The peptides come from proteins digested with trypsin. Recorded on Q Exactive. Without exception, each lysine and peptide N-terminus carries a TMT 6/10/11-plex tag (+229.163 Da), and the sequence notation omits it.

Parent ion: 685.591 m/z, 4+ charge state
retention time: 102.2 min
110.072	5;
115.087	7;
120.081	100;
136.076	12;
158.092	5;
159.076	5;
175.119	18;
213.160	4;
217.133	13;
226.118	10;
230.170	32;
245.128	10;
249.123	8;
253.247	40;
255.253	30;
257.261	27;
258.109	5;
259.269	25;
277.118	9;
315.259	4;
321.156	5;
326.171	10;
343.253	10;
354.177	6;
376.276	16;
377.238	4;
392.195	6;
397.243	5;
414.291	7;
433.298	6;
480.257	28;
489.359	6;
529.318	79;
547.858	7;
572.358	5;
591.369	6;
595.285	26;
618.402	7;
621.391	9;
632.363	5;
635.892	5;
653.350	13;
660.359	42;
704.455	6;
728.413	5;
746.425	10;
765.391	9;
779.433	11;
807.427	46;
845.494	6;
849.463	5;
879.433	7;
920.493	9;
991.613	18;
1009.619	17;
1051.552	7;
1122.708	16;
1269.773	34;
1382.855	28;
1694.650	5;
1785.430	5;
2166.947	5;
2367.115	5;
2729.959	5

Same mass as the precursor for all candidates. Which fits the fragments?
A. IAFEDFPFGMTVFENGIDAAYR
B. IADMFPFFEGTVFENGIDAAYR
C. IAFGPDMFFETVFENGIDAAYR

Result: B, IADMFPFFEGTVFENGIDAAYR.

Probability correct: 0.99
Matched peaks:
120.081: imm. F
529.318: b3
807.427: b5
660.359: b4
230.170: intact tag
480.257: y4
595.285: y5
175.119: y1
217.133: int(FP-CO)
136.076: imm. Y
779.433: a5
245.128: int(FP)
343.253: b1
277.118: int(FE)
765.391: y7
249.123: int(FE-CO)
414.291: b2
879.433: y8
1051.552: b7
392.195: y3-NH3
632.363: a4
158.092: y1-NH3
159.076: int(GT)
321.156: y2-NH3
258.109: int(DAA)
315.259: a1
Apparently also in the isolation window: LAGTSSVINNLPLDVVAATFNLQR, charge 4, m/z 686.39; its peaks: b4 572.358, b6 746.425, b7 845.494, y7 849.463, y8 920.493